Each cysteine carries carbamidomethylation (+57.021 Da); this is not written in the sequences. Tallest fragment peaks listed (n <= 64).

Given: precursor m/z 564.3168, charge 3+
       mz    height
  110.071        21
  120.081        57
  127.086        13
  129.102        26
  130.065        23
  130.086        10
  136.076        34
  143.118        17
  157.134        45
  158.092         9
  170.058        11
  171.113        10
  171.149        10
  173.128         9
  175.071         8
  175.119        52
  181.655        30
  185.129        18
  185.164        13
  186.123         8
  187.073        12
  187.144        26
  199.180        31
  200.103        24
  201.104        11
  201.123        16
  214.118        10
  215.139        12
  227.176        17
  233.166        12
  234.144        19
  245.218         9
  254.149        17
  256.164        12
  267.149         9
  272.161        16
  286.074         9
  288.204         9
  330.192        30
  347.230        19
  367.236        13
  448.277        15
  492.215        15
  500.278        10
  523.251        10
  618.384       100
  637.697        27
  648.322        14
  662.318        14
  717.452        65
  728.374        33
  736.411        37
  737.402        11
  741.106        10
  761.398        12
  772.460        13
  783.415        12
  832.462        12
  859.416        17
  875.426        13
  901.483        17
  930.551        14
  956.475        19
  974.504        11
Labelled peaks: 234.144 is y2 +SK, 347.230 is y3 +L, 448.277 is y4 +T, 618.384 is y6 +GL, 717.452 is y7 +V, 930.551 is y9 +NV, 185.129 is b2 +AI, 256.164 is b3 +A, 662.318 is b6 +QYD, 761.398 is b7 +V, 875.426 is b8 +N, 974.504 is b9 +V, 129.102 is y1-H2O, 130.086 is y1-NH3, 956.475 is b9-H2O, 157.134 is a2, 254.149 is GLT-H2O internal, 272.161 is GLT internal, 136.076 is imm Y
Putative IDs:
1. AIAQYDVNVVGLTLSK (firm)
Modified residues: none
Theoretical neutral mass: 1689.9301 Da
Share of listed intensity explained: 38%
Bonds covered: 10 of 15
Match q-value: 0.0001
Protein: Cyclopropane mycolic acid synthase MmaA2 (mmaA2, Q79FX6)
Position in protein: 82-97
Organism: Mycobacterium tuberculosis

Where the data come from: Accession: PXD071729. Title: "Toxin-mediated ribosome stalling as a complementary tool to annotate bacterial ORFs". The sample analysed here came from Mycobacterium tuberculosis H37Rv. The digestion used trypsin. Mass spectrometer used: Orbitrap Eclipse.